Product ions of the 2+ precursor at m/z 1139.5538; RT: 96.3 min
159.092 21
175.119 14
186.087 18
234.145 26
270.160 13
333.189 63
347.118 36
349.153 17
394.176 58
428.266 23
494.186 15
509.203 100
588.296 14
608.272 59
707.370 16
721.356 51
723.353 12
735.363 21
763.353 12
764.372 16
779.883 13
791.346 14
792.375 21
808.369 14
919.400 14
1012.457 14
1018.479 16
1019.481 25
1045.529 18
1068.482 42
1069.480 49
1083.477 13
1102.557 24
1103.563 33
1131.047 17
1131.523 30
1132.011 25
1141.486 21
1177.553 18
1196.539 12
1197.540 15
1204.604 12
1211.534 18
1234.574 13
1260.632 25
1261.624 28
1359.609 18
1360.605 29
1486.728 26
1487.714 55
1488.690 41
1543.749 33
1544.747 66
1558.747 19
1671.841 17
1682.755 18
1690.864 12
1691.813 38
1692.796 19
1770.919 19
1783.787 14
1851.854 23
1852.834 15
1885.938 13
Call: KIWC(cam)FGPEGTGPNILVDC(cam)SK
Confidence: 99%
Elemental formula: C101H156N26O30S2
Theoretical neutral mass: 2277.0922 Da
Order taken from the database: K1-W3, P7-E8, G9-T10, P12-I14, S19-K20
Marked peaks: immonium W at 159.09; y2 at 234.15; y3 at 394.18; b3 at 428.27; internal WC(cam)F at 494.19; y4 at 509.20; b4 at 588.30; y5 at 608.27; a5 at 707.37; y6 at 721.36; b5 at 735.36; b8 at 1018.48; y9 at 1045.53; y10 at 1102.56; precursor-NH3 2+ at 1131.05; y12 at 1260.63; y12 isotope at 1261.62; y14 at 1486.73; y15 at 1543.75

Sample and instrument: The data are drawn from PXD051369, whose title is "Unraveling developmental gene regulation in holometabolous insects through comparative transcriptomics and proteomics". Organism: Bombyx mori. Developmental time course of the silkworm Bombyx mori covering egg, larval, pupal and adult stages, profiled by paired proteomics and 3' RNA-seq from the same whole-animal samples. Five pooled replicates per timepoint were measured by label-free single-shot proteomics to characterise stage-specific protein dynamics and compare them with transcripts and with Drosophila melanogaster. Sample details: material: whole animal; time: egg, freshly laid (white); stage: egg. Peptides were generated by digestion with trypsin. For these measurements the instrument was Orbitrap Exploris 480 and fragmentation was done by HCD.